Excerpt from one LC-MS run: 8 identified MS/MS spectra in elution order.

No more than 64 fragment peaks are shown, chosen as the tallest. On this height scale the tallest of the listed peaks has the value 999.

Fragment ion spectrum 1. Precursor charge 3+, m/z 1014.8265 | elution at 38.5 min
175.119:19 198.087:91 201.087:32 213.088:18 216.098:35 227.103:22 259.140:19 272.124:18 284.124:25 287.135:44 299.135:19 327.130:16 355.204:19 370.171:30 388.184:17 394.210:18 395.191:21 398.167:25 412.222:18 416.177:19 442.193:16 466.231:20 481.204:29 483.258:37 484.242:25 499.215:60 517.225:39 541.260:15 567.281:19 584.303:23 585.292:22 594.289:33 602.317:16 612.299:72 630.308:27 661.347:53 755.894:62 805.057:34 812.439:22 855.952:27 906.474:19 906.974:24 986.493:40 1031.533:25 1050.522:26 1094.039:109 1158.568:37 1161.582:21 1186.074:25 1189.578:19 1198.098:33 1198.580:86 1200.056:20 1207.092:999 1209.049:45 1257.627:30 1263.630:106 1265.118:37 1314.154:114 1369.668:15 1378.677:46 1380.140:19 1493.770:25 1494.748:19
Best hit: GSAAETLPESQC(cam)TSLPRPELQEGC(cam)VLGR
Certainty: 99%
Chemical formula: C125H208N38O46S2
Monoisotopic mass: 3041.4546 Da
Error: +1.0 ppm
Share of listed intensity explained: 78%
Matched peaks:
175.119 19 y1
198.087 91 b3-18
201.087 32 AE internal
213.088 18 unknown
216.098 35 b3
227.103 22 PE internal
259.140 19 a4
272.124 18 AAE internal
284.124 25 unknown
287.135 44 b4
299.135 19 unknown
327.130 16 unknown
355.204 19 unknown
370.171 30 unknown
388.184 17 a5
394.210 18 unknown
395.191 21 unknown
398.167 25 b5-18
412.222 18 unknown
416.177 19 b5
442.193 16 PESQ internal
466.231 20 unknown
481.204 29 unknown
483.258 37 unknown
484.242 25 unknown
499.215 60 b6-18
517.225 39 b6
541.260 15 unknown
567.281 19 unknown
584.303 23 unknown
585.292 22 unknown
594.289 33 unknown
602.317 16 a7
612.299 72 b7-18
630.308 27 b7
661.347 53 y6
755.894 62 y13^2
805.057 34 unknown
812.439 22 y14^2
855.952 27 y15^2
906.474 19 y16^2
906.974 24 y16^2+i
986.493 40 y17^2
1031.533 25 y9
1050.522 26 y18^2
1094.039 109 y19^2
1158.568 37 y20^2
1161.582 21 unknown
1186.074 25 unknown
1189.578 19 unknown
1198.098 33 unknown
1198.580 86 y21-17^2
1200.056 20 unknown
1207.092 999 y21^2
1209.049 45 unknown
1257.627 30 y11
1263.630 106 y22^2
1265.118 37 unknown
1314.154 114 y23^2
1369.668 15 y24-18^2
1378.677 46 y24^2
1380.140 19 unknown
1493.770 25 y13-17
1494.748 19 unknown

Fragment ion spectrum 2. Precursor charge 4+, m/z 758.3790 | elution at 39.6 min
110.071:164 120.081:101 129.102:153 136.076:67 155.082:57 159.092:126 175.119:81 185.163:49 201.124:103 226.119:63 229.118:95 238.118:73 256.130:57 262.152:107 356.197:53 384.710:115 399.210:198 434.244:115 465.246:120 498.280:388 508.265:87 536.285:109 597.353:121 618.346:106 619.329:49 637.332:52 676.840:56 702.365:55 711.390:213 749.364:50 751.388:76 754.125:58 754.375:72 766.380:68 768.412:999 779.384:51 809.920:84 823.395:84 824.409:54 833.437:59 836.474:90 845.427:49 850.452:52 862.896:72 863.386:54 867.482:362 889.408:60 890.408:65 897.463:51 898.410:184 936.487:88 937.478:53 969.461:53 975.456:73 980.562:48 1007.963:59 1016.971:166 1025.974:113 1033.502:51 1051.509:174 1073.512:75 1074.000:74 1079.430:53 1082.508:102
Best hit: EVVHATEGLDWEDKDAPGTLVGNVVHSR
Certainty: 99%
Chemical formula: C131H204N38O45
Monoisotopic mass: 3029.4843 Da
Error: +0.9 ppm
Share of listed intensity explained: 81%
Matched peaks:
110.071 164 imm(H)
120.081 101 unknown
129.102 153 unknown
136.076 67 unknown
155.082 57 PG internal
159.092 126 imm(W)
175.119 81 y1
185.163 49 unknown
201.124 103 a2
226.119 63 APG internal
229.118 95 b2
238.118 73 PGT-18 internal
256.130 57 PGT internal
262.152 107 y2
356.197 53 y6^2
384.710 115 y7^2
399.210 198 y3
434.244 115 y8^2
465.246 120 b4
498.280 388 y4
508.265 87 unknown
536.285 109 b5
597.353 121 y5
618.346 106 y12^2
619.329 49 b6-18
637.332 52 b6
676.840 56 unknown
702.365 55 unknown
711.390 213 y6
749.364 50 unknown
751.388 76 y7-17
754.125 58 parent-17^4
754.375 72 parent-17^4+i
766.380 68 b7
768.412 999 y7
779.384 51 unknown
809.920 84 unknown
823.395 84 b8
824.409 54 unknown
833.437 59 unknown
836.474 90 unknown
845.427 49 unknown
850.452 52 y8-17
862.896 72 b15^2
863.386 54 unknown
867.482 362 y8
889.408 60 b16-18^2
890.408 65 unknown
897.463 51 y17^2
898.410 184 b16^2
936.487 88 b9
937.478 53 unknown
969.461 53 unknown
975.456 73 b18^2
980.562 48 y9
1007.963 59 unknown
1016.971 166 b19-18^2
1025.974 113 b19^2
1033.502 51 b10-18
1051.509 174 b10
1073.512 75 b20-18^2
1074.000 74 b20-17^2
1079.430 53 unknown
1082.508 102 b20^2

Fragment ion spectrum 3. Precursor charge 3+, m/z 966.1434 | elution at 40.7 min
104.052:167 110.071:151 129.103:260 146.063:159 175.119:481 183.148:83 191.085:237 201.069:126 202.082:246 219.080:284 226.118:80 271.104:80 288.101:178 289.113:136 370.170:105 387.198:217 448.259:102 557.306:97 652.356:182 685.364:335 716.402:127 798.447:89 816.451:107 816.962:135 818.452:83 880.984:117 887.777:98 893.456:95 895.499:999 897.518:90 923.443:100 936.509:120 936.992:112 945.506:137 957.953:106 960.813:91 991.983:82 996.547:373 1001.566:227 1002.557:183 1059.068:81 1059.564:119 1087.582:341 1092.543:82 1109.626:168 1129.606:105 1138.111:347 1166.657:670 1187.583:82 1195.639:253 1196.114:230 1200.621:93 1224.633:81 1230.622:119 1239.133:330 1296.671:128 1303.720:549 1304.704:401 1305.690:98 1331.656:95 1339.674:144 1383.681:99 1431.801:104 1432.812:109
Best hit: MSSNSDTGDLQESLKHGLTPIGAGLPDR
Certainty: 99%
Chemical formula: C120H198N36O45S
Monoisotopic mass: 2895.4032 Da
Error: +1.8 ppm
Share of listed intensity explained: 73%
Matched peaks:
104.052 167 imm(M)
110.071 151 imm(H)
129.103 260 unknown
146.063 159 unknown
175.119 481 y1
183.148 83 unknown
191.085 237 a2
201.069 126 b2-18
202.082 246 SN internal
219.080 284 b2
226.118 80 unknown
271.104 80 SSN-18 internal
288.101 178 b3-18
289.113 136 SSN internal
370.170 105 y3-17
387.198 217 y3
448.259 102 y9^2
557.306 97 y5
652.356 182 y13^2
685.364 335 y7
716.402 127 y14^2
798.447 89 y8
816.451 107 y16^2
816.962 135 unknown
818.452 83 unknown
880.984 117 y17^2
887.777 98 unknown
893.456 95 y26^3
895.499 999 y9
897.518 90 unknown
923.443 100 unknown
936.509 120 y18-17^2
936.992 112 unknown
945.506 137 unknown
957.953 106 unknown
960.813 91 unknown
991.983 82 unknown
996.547 373 y10
1001.566 227 y19^2
1002.557 183 unknown
1059.068 81 y20^2
1059.564 119 y20^2+i
1087.582 341 y21^2
1092.543 82 unknown
1109.626 168 y11
1129.606 105 y22-17^2
1138.111 347 y22^2
1166.657 670 y12
1187.583 82 unknown
1195.639 253 y23^2
1196.114 230 unknown
1200.621 93 unknown
1224.633 81 unknown
1230.622 119 y24-17^2
1239.133 330 y24^2
1296.671 128 unknown
1303.720 549 y13
1304.704 401 unknown
1305.690 98 unknown
1331.656 95 unknown
1339.674 144 y26^2
1383.681 99 unknown
1431.801 104 y14
1432.812 109 y14+i

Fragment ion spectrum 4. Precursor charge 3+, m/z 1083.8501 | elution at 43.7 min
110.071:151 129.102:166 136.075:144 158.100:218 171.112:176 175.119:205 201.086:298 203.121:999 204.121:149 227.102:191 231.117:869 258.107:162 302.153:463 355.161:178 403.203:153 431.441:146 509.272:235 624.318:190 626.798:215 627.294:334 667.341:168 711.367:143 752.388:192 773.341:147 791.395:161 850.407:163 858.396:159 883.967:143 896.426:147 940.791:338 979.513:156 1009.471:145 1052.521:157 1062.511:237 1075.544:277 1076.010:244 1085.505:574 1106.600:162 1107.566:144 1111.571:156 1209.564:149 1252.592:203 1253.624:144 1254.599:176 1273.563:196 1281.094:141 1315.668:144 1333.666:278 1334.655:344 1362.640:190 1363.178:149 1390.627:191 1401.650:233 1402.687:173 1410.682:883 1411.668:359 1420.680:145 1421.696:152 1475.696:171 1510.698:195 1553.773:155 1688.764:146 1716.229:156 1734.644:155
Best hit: MVAEPPVIC(cam)SHFAQDFSPEQNIKDSFQK
Certainty: 90%
Chemical formula: C144H217N37O45S2
Monoisotopic mass: 3248.5271 Da
Error: +0.4 ppm
Share of listed intensity explained: 35%
Matched peaks:
110.071 151 imm(H)
129.102 166 y1-18
136.075 144 unknown
158.100 218 unknown
171.112 176 unknown
175.119 205 unknown
201.086 298 unknown
203.121 999 a2
204.121 149 unknown
227.102 191 unknown
231.117 869 b2
258.107 162 unknown
302.153 463 b3
355.161 178 PEQ internal
403.203 153 unknown
431.441 146 unknown
509.272 235 y4
624.318 190 unknown
626.798 215 unknown
627.294 334 unknown
667.341 168 y11^2
711.367 143 unknown
752.388 192 y6
773.341 147 unknown
791.395 161 unknown
850.407 163 unknown
858.396 159 unknown
883.967 143 unknown
896.426 147 unknown
940.791 338 unknown
979.513 156 y8
1009.471 145 unknown
1052.521 157 unknown
1062.511 237 unknown
1075.544 277 unknown
1076.010 244 unknown
1085.505 574 unknown
1106.600 162 unknown
1107.566 144 y9
1111.571 156 unknown
1209.564 149 unknown
1252.592 203 unknown
1253.624 144 unknown
1254.599 176 y21-18^2
1273.563 196 unknown
1281.094 141 unknown
1315.668 144 y11-18
1333.666 278 y11
1334.655 344 unknown
1362.640 190 b24-17^2
1363.178 149 unknown
1390.627 191 unknown
1401.650 233 y24-17^2
1402.687 173 y12-18
1410.682 883 unknown
1411.668 359 unknown
1420.680 145 y12
1421.696 152 b13-18
1475.696 171 unknown
1510.698 195 unknown
1553.773 155 unknown
1688.764 146 unknown
1716.229 156 unknown
1734.644 155 unknown

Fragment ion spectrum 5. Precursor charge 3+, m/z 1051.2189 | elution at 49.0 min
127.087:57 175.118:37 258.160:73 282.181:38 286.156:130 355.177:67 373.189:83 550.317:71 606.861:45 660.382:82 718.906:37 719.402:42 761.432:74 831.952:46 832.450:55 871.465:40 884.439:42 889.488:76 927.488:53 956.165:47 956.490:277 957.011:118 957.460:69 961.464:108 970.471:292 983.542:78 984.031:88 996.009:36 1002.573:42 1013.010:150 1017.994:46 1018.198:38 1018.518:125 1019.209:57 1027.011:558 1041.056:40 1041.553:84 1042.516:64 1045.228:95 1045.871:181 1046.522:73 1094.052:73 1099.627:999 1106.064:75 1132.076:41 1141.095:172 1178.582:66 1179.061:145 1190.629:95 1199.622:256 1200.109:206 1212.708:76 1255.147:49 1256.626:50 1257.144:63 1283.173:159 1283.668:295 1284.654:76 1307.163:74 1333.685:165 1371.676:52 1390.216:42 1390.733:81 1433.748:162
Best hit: VWSLTGQVAEDRFPESHLPIQTPGAFLR
Certainty: 99%
Chemical formula: C144H219N39O41
Monoisotopic mass: 3150.6251 Da
Error: +3.1 ppm
Share of listed intensity explained: 63%
Matched peaks:
127.087 57 unknown
175.118 37 y1
258.160 73 a2
282.181 38 unknown
286.156 130 b2
355.177 67 b3-18
373.189 83 b3
550.317 71 y10^2
606.861 45 y11^2
660.382 82 y6
718.906 37 y13^2
719.402 42 y13^2+i
761.432 74 y7
831.952 46 y15^2
832.450 55 y15^2+i
871.465 40 b8
884.439 42 unknown
889.488 76 y8
927.488 53 unknown
956.165 47 y26^3
956.490 277 unknown
957.011 118 unknown
957.460 69 unknown
961.464 108 b17-18^2
970.471 292 b17^2
983.542 78 y17^2
984.031 88 unknown
996.009 36 unknown
1002.573 42 y9
1013.010 150 unknown
1017.994 46 b18-18^2
1018.198 38 y27^3
1018.518 125 unknown
1019.209 57 unknown
1027.011 558 b18^2
1041.056 40 y18^2
1041.553 84 y18^2+i
1042.516 64 unknown
1045.228 95 parent-18^3
1045.871 181 unknown
1046.522 73 unknown
1094.052 73 unknown
1099.627 999 y10
1106.064 75 unknown
1132.076 41 b20^2
1141.095 172 y20^2
1178.582 66 unknown
1179.061 145 unknown
1190.629 95 y21^2
1199.622 256 unknown
1200.109 206 unknown
1212.708 76 y11
1255.147 49 unknown
1256.626 50 unknown
1257.144 63 unknown
1283.173 159 y23^2
1283.668 295 y23^2+i
1284.654 76 unknown
1307.163 74 unknown
1333.685 165 y24^2
1371.676 52 unknown
1390.216 42 y25^2
1390.733 81 unknown
1433.748 162 y26^2

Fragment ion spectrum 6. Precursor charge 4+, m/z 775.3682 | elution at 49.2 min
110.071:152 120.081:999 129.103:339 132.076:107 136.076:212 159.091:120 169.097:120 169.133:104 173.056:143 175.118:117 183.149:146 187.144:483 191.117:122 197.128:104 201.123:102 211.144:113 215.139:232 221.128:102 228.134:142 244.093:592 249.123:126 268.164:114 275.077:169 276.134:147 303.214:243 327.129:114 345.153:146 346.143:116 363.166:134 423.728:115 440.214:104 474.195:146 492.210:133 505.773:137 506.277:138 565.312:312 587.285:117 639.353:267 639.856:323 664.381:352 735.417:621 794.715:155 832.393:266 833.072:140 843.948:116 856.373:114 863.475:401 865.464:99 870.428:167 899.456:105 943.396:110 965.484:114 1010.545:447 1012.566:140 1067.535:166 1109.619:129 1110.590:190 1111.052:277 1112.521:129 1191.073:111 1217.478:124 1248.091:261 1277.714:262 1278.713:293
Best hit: GDAFTINC(cam)SGFDQHGVDPAVFQAVFDRK
Certainty: 90%
Chemical formula: C137H200N38O43S
Monoisotopic mass: 3097.4352 Da
Error: +2.7 ppm
Share of listed intensity explained: 64%
Matched peaks:
110.071 152 imm(H)
120.081 999 imm(F)
129.103 339 y1-18
132.076 107 unknown
136.076 212 unknown
159.091 120 unknown
169.097 120 PA internal
169.133 104 unknown
173.056 143 b2
175.118 117 unknown
183.149 146 unknown
187.144 483 TI-28 internal
191.117 122 unknown
197.128 104 TI-18 internal
201.123 102 unknown
211.144 113 unknown
215.139 232 TI internal
221.128 102 FT-28 internal
228.134 142 IN internal
244.093 592 b3
249.123 126 FT internal
268.164 114 PAV internal
275.077 169 unknown
276.134 147 FQ internal
303.214 243 y2
327.129 114 unknown
345.153 146 unknown
346.143 116 unknown
363.166 134 unknown
423.728 115 y7-17^2
440.214 104 unknown
474.195 146 b5-18
492.210 133 b5
505.773 137 y8^2
506.277 138 y8^2+i
565.312 312 y4
587.285 117 b6-18
639.353 267 y11^2
639.856 323 y11^2+i
664.381 352 y5
735.417 621 y6
794.715 155 unknown
832.393 266 unknown
833.072 140 unknown
843.948 116 unknown
856.373 114 unknown
863.475 401 y7
865.464 99 unknown
870.428 167 unknown
899.456 105 unknown
943.396 110 unknown
965.484 114 unknown
1010.545 447 y8
1012.566 140 unknown
1067.535 166 unknown
1109.619 129 y9
1110.590 190 unknown
1111.052 277 unknown
1112.521 129 unknown
1191.073 111 unknown
1217.478 124 unknown
1248.091 261 unknown
1277.714 262 y11
1278.713 293 y11+i

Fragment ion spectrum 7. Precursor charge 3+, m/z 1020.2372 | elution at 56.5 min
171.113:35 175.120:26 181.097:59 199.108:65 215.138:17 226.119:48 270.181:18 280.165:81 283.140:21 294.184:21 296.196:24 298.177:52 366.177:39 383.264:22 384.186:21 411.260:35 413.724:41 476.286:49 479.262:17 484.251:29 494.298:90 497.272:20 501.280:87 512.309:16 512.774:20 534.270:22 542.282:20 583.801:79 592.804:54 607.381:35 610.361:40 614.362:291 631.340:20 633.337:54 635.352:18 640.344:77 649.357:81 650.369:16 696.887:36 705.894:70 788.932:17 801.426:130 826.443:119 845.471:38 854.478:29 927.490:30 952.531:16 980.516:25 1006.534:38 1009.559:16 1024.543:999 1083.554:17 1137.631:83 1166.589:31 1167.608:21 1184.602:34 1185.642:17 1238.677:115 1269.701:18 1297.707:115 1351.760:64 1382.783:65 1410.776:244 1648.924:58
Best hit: ELRSFPAPQGTLLPTVLTLPTPDLPQTR
Certainty: 99%
Chemical formula: C139H228N36O41
Monoisotopic mass: 3057.6863 Da
Error: +1.1 ppm
Share of listed intensity explained: 88%
Matched peaks:
171.113 35 PT-28 internal
175.120 26 y1
181.097 59 PT-18 internal
199.108 65 PT internal
215.138 17 a2
226.119 48 PQ internal
270.181 18 unknown
280.165 81 PTV-18 internal
283.140 21 PQG internal
294.184 21 unknown
296.196 24 unknown
298.177 52 PTV internal
366.177 39 unknown
383.264 22 unknown
384.186 21 PQGT internal
411.260 35 LPTV internal
413.724 41 y7^2
476.286 49 unknown
479.262 17 unknown
484.251 29 y4-17
494.298 90 unknown
497.272 20 PQGTL internal
501.280 87 y4
512.309 16 PTVLT internal
512.774 20 y9^2
534.270 22 unknown
542.282 20 b10^2
583.801 79 b11-18^2
592.804 54 b11^2
607.381 35 unknown
610.361 40 unknown
614.362 291 y5
631.340 20 unknown
633.337 54 b5
635.352 18 unknown
640.344 77 b12-18^2
649.357 81 b12^2
650.369 16 unknown
696.887 36 b13-18^2
705.894 70 b13^2
788.932 17 unknown
801.426 130 b7
826.443 119 y7
845.471 38 b16-18^2
854.478 29 b16^2
927.490 30 y8
952.531 16 b18-18^2
980.516 25 unknown
1006.534 38 y9-18
1009.559 16 b19-17^2
1024.543 999 y9
1083.554 17 b10
1137.631 83 y10
1166.589 31 b11-18
1167.608 21 unknown
1184.602 34 b11
1185.642 17 unknown
1238.677 115 y11
1269.701 18 a12
1297.707 115 b12
1351.760 64 y12
1382.783 65 a13
1410.776 244 b13
1648.924 58 y15

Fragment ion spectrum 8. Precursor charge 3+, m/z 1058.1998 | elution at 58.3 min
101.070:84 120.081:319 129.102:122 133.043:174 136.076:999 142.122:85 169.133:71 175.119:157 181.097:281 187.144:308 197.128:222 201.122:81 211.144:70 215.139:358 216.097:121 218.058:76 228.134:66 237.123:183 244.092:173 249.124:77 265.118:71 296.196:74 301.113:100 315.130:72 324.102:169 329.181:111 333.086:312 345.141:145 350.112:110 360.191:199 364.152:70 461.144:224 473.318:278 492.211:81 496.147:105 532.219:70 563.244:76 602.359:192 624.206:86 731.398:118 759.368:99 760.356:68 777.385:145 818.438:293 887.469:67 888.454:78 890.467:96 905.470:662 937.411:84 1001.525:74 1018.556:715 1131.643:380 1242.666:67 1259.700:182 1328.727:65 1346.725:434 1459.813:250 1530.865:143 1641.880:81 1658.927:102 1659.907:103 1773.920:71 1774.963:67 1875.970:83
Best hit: LTYC(cam)GDQVTLFTDQALSQILSSEEGRIK
Certainty: 99%
Chemical formula: C137H222N36O48S
Monoisotopic mass: 3171.5758 Da
Error: +0.6 ppm
Share of listed intensity explained: 84%
Matched peaks:
101.070 84 imm(Q)
120.081 319 imm(F)
129.102 122 y1-18
133.043 174 imm(C(cam))
136.076 999 imm(Y)
142.122 85 unknown
169.133 71 unknown
175.119 157 unknown
181.097 281 unknown
187.144 308 a2
197.128 222 b2-18
201.122 81 VT internal
211.144 70 unknown
215.139 358 b2
216.097 121 SQ internal
218.058 76 C(cam)G internal
228.134 66 QV internal
237.123 183 TY-28 internal
244.092 173 DQ internal
249.124 77 FT internal
265.118 71 TY internal
296.196 74 unknown
301.113 100 GDQ internal
315.130 72 DQA internal
324.102 169 YC(cam) internal
329.181 111 QVT internal
333.086 312 C(cam)GD internal
345.141 145 TDQ internal
350.112 110 unknown
360.191 199 b3-18
364.152 70 FTD internal
461.144 224 C(cam)GDQ internal
473.318 278 y4
492.211 81 FTDQ internal
496.147 105 YC(cam)GD internal
532.219 70 unknown
563.244 76 unknown
602.359 192 y5
624.206 86 unknown
731.398 118 y6
759.368 99 unknown
760.356 68 unknown
777.385 145 unknown
818.438 293 y7
887.469 67 y16^2
888.454 78 y8-17
890.467 96 unknown
905.470 662 y8
937.411 84 b8
1001.525 74 y9-17
1018.556 715 y9
1131.643 380 y10
1242.666 67 y11-17
1259.700 182 y11
1328.727 65 y12-18
1346.725 434 y12
1459.813 250 y13
1530.865 143 y14
1641.880 81 y15-17
1658.927 102 y15
1659.907 103 unknown
1773.920 71 y16
1774.963 67 unknown
1875.970 83 unknown

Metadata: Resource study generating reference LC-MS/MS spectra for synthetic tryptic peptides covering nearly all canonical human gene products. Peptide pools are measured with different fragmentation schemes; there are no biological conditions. Experimental condition: run type: standard. The peptide ions were fragmented by HCD. The peptides are synthetic standards.